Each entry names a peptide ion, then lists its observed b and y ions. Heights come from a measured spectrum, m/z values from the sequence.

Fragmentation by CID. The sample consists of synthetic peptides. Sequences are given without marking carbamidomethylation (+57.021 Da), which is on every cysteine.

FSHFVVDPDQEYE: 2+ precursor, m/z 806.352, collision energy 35
311.124: 13 y(2); 359.190: 1 b(6)++; 372.167: 1 b(3); 440.166: 1 y(3); 465.229: 1 b(8)++; 519.235: 4 b(4)
568.225: 5 y(4); 586.772: 3 b(10)++; 618.303: 17 b(5); 651.293: 17 b(11)++; 683.252: 15 y(5); 689.302: 4 y(11)++
717.372: 73 b(6); 732.818: 100 y(12)++; 732.825: 100 b(12)++; 780.305: 67 y(6); 832.399: 63 b(7); 895.332: 68 y(7)
929.452: 2 b(8); 994.400: 14 y(8); 1044.479: 12 b(9); 1093.468: 4 y(9); 1172.537: 16 b(10); 1240.537: 2 y(10)
1301.580: 36 b(11); 1377.596: 1 y(11); 1464.628: 3 y(12); 1464.643: 3 b(12)

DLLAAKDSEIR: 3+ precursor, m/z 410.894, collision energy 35
175.119: 1 y(1); 209.126: 1 y(3)++; 229.118: 32 b(2); 252.642: 1 y(4)++; 288.203: 5 y(2); 306.689: 1 b(6)++
310.156: 1 y(5)++; 342.202: 17 b(3); 364.203: 1 b(7)++; 374.203: 3 y(6)++; 413.239: 1 b(4); 417.246: 1 y(3)
445.241: 100 y(8)++; 472.240: 2 b(9)++; 484.277: 1 b(5); 504.278: 2 y(4); 558.325: 4 y(10)++; 612.372: 1 b(6)
619.305: 6 y(5); 727.398: 1 b(7); 747.400: 1 y(6); 814.430: 1 b(8); 818.437: 1 y(7); 943.473: 1 b(9)

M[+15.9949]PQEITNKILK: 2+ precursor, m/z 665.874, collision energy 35
245.095: 9 b(2); 260.197: 20 y(2); 308.213: 2 y(5)++; 373.154: 41 b(3); 373.281: 41 y(3); 415.279: 2 y(7)++
479.737: 11 b(8)++; 479.800: 11 y(8)++; 501.376: 26 y(4); 502.197: 19 b(4); 536.279: 51 b(9)++; 543.830: 55 y(9)++
592.821: 44 b(10)++; 615.281: 83 b(5); 615.419: 83 y(5); 716.328: 75 b(6); 716.466: 75 y(6); 829.551: 62 y(7)
830.371: 31 b(7); 958.466: 100 b(8); 958.593: 100 y(8); 1071.550: 52 b(9); 1086.652: 21 y(9); 1183.704: 20 y(10)
1184.634: 54 b(10)

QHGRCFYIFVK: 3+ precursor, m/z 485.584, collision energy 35
147.113: 10 y(1); 197.128: 1 y(3)++; 240.127: 5 b(4)++; 246.181: 5 y(2); 253.670: 2 y(4)++; 266.125: 1 b(2)
320.143: 1 b(5)++; 323.146: 1 b(3); 335.202: 4 y(5)++; 393.250: 12 y(3); 408.736: 6 y(6)++; 475.208: 11 b(7)++
479.247: 13 b(4); 506.334: 27 y(4); 531.751: 2 b(8)++; 566.802: 9 y(8)++; 595.313: 100 y(9)++; 605.285: 6 b(9)++
639.278: 2 b(5); 654.819: 24 b(10)++; 663.842: 13 y(10)++; 669.397: 23 y(5); 786.346: 5 b(6); 816.465: 4 y(6)
976.496: 2 y(7)

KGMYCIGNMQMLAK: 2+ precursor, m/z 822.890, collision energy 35
317.164: 7 b(3); 331.234: 16 y(3); 418.212: 4 y(7)++; 462.274: 26 y(4); 480.228: 19 b(4); 503.265: 6 y(9)++
528.227: 14 b(9)++; 583.280: 12 y(10)++; 590.333: 36 y(5); 592.256: 36 b(10)++; 640.258: 30 b(5); 657.777: 25 b(11)++
664.812: 12 y(11)++; 714.319: 21 b(12)++; 721.374: 29 y(6); 730.332: 19 y(12)++; 749.837: 38 b(13)++; 753.342: 51 b(6)
810.364: 23 b(7); 835.416: 15 y(7); 892.438: 100 y(8); 924.407: 21 b(8); 1005.522: 47 y(9); 1055.447: 46 b(9)
1165.553: 45 y(10); 1183.506: 33 b(10); 1314.546: 40 b(11); 1328.616: 35 y(11); 1427.630: 41 b(12); 1459.656: 7 y(12)
1498.667: 34 b(13); 1516.678: 34 y(13)